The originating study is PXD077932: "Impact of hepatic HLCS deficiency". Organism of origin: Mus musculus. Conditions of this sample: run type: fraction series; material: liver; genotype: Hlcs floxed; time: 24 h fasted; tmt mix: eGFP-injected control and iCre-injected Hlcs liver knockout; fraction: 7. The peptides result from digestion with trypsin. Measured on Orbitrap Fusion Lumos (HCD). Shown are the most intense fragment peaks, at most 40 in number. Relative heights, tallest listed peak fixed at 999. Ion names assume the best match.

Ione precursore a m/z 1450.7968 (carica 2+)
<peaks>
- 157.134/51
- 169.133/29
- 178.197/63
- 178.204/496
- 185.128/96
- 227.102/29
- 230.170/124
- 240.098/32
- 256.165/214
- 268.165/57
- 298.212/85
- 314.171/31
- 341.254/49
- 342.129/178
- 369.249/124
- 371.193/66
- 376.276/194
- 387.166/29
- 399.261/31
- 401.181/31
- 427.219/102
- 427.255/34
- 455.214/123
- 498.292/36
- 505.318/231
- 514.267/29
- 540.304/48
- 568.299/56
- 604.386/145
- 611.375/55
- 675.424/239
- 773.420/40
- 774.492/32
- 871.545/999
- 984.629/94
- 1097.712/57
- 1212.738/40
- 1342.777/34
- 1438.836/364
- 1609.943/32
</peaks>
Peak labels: 376.276 (y1+ +K[+229.1629]), 505.318 (y2+ +E), 604.386 (y3+ +V), 675.424 (y4+ +A), 774.492 (y5+ +V), 871.545 (y6+ +P), 984.629 (y7+ +I), 1097.712 (y8+ +I), 1212.738 (y9+ +D), 1438.836 (y11+ +PE), 185.128 (b2+ +AI), 256.165 (b3+ +A), 369.249 (b4+ +L), 611.375 (b6+ +LE), 157.134 (a2+), 341.254 (a4+), 227.102 (int(PE)), 268.165 (int(GIP)), 298.212 (int(IAL)), 342.129 (int(PED)), 371.193 (int(LEQ)), 427.255 (int(ALLE)), 455.214 (int(IPED)), 568.299 (int(PEDII)), 230.170 (whole tag)
Potential peptides:
1. AIALLEQFASM[+15.9949]TGIPEDIIPVAVEK[+229.1629] (confidence 99%)
Chemical formula: C129[13C]4H219N28[15N]O40S | Calculated monoisotopic mass: 2899.5819 Da | Precursor error: -1.0 ppm | Explained intensity: 78% | Protein match: Carboxylesterase 1F (Ces1f, Q91WU0) | Position in protein: 376-400